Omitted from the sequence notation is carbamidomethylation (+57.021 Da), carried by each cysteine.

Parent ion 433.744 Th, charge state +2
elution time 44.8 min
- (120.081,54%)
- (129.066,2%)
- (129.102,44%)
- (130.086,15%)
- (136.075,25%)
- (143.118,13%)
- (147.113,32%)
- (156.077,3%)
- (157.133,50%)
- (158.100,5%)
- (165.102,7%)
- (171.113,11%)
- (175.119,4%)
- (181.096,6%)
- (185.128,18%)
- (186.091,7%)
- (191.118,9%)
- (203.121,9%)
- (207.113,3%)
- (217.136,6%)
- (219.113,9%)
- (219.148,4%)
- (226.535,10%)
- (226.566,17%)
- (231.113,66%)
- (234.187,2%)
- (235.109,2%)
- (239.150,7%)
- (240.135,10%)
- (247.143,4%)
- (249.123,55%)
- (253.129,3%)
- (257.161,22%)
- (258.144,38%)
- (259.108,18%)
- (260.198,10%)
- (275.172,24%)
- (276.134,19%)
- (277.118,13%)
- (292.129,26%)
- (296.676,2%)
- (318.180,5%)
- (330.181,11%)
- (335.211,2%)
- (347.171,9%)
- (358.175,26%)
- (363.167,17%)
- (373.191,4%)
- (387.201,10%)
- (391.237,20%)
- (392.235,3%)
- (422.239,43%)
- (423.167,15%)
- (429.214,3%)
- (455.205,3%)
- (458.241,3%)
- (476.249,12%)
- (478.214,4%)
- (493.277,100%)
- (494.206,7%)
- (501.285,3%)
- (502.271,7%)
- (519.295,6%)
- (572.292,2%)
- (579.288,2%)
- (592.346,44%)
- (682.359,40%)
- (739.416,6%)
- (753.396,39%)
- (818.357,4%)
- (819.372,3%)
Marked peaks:
129.10: y1-H2O
130.09: y1-NH3
136.08: Imm-Y
147.11: y1
157.13: a2
185.13: b2
260.20: y2
330.18: b3-H2O
363.17: int(AYQ)
373.19: int(QML)
391.24: y3
423.17: int(YQM)
458.24: b4-H2O
476.25: b4
494.21: int(AYQM)
501.29: y4-H2O
502.27: y4-NH3
519.30: y4
682.36: y5
753.40: y6
Match: LAYQMLK
Match confidence: near certain
Modifications: none; Chemical formula: C40H67N9O10S; Monoisotopic mass: 865.4732 Da; Intensity explained: 33%; Backbone bonds with an ion: 6 of 6; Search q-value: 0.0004; Protein: Phosphate acyltransferase (plsX, H9UCB5); Protein positions: 194-200; Species: Fervidobacterium pennivorans; Precursor neutral mass: 865.473 Da; Stretches of unproven order: none

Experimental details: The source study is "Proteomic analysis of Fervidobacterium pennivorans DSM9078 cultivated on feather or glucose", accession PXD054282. The origin of the sample is Fervidobacterium pennivorans DSM 9078. Recorded for this sample: strain: DSM 9078; genome: CP003260. Digestion enzyme: trypsin. MS used: Orbitrap Exploris 480.